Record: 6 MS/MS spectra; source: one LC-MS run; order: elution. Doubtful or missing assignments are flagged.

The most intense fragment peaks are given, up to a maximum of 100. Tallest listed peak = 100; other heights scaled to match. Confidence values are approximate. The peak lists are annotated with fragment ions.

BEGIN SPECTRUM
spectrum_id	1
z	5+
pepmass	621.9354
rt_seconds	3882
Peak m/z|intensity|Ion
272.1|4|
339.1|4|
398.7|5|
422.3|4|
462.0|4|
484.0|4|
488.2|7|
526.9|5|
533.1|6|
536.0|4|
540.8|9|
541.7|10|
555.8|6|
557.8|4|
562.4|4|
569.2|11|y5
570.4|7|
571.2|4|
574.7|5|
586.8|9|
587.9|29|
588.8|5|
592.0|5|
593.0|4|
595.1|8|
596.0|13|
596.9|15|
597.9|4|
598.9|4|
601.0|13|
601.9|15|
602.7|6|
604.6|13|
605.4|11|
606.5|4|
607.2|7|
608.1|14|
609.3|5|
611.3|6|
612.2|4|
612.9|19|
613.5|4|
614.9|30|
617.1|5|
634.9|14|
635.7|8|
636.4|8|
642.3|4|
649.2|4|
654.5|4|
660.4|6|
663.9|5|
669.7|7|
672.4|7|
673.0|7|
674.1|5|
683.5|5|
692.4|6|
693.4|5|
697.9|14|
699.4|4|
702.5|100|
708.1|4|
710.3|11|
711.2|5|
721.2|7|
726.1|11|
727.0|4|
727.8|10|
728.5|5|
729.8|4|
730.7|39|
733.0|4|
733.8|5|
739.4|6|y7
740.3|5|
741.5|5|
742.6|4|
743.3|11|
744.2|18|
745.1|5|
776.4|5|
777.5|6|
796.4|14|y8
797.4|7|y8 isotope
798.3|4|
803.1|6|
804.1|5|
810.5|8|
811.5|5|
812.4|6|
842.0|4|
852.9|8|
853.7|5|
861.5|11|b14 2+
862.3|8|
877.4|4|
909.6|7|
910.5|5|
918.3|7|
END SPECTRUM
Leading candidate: WLLQHTEYRPQVAVIC[Carbamidomethyl]GSGLGGLTAHLK selected as M+1
Estimated confidence: 90%
Chemical formula: C140H222N40O38S; Order not fixed by the main ion series: W1-V14, I15-L20, G22-L23, T24-K28

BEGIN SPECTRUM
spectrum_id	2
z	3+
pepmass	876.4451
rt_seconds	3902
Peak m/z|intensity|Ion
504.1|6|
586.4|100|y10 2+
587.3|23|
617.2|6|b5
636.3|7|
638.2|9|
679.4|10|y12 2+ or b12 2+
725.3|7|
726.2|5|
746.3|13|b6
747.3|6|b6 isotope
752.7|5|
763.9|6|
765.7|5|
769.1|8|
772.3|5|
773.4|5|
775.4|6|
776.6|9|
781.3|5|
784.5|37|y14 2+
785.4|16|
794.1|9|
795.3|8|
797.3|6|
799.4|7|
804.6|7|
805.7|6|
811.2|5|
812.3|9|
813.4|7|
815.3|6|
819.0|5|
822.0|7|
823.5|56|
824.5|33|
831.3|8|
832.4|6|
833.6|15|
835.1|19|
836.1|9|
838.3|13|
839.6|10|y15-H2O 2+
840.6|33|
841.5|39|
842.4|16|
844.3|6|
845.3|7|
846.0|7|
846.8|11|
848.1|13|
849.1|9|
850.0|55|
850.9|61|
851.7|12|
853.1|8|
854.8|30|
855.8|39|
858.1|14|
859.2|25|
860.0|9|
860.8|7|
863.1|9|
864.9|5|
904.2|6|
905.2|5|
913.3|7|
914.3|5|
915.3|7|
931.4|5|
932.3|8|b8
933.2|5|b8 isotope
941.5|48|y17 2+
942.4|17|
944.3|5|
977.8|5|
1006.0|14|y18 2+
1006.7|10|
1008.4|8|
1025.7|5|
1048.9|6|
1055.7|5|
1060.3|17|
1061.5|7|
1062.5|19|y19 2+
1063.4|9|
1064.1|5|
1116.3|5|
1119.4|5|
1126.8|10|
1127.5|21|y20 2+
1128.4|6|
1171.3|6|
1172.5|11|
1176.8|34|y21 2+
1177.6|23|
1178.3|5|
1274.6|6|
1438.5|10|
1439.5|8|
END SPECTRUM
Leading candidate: [Carbamidomethyl]-FAVELEGEQPISVPPSTNHTVYR
Estimated confidence: 55%
Could also be: another sequence or form (45%)

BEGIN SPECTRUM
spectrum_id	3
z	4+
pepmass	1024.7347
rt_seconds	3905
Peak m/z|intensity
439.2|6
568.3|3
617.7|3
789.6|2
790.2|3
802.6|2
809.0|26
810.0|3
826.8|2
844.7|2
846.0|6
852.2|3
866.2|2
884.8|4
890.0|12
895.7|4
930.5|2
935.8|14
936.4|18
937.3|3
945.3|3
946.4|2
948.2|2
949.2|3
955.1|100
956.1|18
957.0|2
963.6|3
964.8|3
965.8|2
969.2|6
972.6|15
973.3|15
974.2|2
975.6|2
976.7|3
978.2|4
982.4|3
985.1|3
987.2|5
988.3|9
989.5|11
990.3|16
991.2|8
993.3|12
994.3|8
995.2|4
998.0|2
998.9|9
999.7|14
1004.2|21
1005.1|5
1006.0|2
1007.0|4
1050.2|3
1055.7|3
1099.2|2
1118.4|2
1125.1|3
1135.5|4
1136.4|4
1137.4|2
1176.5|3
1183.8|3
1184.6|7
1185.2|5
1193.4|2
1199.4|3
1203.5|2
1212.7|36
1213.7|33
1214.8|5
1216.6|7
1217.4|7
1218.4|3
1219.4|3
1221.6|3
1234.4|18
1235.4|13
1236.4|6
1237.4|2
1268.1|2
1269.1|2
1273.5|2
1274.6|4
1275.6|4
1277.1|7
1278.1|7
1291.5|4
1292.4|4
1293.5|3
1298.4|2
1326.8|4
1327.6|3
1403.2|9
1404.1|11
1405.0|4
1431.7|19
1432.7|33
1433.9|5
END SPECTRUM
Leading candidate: unidentified

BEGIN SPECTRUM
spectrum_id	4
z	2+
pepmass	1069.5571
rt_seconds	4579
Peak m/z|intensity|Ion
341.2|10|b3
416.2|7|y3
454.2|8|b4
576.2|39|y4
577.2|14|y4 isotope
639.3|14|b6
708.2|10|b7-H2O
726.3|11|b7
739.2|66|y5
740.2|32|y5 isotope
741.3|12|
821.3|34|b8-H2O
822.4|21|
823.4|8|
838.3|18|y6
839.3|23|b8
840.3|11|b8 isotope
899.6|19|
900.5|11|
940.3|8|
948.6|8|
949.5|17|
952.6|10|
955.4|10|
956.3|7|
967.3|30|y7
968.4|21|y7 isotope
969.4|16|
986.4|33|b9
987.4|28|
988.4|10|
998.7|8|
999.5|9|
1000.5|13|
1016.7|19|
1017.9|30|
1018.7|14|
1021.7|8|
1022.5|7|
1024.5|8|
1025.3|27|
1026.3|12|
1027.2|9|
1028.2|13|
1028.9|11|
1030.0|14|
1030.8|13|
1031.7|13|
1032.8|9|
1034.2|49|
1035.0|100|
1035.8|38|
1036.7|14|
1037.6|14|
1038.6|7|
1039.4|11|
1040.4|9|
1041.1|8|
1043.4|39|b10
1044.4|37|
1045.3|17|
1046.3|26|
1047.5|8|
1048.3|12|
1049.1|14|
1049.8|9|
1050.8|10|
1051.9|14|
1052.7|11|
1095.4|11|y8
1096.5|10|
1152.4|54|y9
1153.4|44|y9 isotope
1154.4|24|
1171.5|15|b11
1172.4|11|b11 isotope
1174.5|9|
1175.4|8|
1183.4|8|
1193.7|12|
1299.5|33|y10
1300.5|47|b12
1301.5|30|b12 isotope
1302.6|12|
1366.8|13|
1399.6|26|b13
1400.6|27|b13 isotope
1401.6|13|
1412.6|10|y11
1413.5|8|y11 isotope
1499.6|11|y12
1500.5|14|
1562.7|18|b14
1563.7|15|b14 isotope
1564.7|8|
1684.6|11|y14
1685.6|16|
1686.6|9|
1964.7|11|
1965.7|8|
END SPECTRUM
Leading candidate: [Carbamidomethyl]-IAVIGQSLFGQEVYC[Carbamidomethyl]QLR
Estimated confidence: 75%
Could also be: another sequence or form (25%)

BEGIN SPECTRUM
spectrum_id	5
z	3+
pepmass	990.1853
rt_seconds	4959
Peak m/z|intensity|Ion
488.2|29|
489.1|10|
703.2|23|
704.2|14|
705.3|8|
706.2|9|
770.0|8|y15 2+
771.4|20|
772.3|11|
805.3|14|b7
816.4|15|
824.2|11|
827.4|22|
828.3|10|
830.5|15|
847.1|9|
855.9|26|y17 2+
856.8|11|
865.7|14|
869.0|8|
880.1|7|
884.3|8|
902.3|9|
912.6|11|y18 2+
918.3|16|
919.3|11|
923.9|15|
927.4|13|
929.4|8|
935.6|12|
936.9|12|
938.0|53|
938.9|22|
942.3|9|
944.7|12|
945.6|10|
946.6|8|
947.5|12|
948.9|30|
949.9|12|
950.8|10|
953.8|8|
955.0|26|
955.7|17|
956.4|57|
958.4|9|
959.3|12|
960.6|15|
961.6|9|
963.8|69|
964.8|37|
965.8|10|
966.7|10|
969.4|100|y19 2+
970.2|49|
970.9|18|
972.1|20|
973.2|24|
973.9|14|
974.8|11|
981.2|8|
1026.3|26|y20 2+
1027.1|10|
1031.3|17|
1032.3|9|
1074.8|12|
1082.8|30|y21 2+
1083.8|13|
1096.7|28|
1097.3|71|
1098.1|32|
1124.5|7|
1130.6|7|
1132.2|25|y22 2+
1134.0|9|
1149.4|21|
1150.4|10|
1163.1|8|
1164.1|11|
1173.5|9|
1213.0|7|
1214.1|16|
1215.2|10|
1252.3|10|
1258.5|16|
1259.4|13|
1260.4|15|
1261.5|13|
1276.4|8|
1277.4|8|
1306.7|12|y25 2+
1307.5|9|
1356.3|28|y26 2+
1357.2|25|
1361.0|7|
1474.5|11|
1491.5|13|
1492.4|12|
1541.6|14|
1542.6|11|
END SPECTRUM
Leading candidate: [Carbamidomethyl]-SIVDAYVLLNLGDSVTTDHISPAGNIAR
Estimated confidence: 35%
Could also be: another sequence or form (65%)

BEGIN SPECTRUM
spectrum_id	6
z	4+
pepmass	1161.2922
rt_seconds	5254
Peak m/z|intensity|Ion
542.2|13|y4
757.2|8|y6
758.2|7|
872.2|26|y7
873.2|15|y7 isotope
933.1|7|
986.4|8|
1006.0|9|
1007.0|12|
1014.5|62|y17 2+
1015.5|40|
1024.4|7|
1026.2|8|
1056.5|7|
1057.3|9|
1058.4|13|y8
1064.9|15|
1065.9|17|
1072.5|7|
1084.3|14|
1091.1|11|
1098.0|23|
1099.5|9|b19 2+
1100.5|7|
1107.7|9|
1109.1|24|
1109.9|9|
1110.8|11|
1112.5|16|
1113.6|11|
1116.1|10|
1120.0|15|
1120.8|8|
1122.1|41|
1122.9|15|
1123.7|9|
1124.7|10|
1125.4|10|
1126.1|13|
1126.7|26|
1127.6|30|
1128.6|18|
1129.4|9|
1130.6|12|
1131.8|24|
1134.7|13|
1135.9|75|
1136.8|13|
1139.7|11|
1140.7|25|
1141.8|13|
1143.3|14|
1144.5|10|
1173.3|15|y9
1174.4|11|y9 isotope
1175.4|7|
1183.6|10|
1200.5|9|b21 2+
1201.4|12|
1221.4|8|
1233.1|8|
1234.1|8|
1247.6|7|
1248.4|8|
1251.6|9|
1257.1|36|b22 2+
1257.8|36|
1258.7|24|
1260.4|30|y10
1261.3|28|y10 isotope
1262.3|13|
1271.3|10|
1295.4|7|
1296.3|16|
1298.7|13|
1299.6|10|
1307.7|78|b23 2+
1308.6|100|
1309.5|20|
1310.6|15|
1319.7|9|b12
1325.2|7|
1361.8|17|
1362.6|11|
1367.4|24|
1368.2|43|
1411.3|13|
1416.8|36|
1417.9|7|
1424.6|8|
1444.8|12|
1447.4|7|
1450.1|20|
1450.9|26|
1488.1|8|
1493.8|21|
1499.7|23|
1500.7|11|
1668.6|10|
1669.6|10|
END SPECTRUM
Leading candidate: GLATFC[Carbamidomethyl]LDKEALKDEYDDLSDLTPAQQETLSDWDSQFTFK selected as M+1
Estimated confidence: 90%
Chemical formula: C205H306N48O73S; Order not fixed by the main ion series: G1-L12, K13-L19, S20-D21, P24-L30, S35-Q36, F37-K40

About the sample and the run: Proteins were subjected to digestion with trypsin. The technique used to fragment the peptides was CID. The fragment scans are low resolution (about ±0.5 m/z).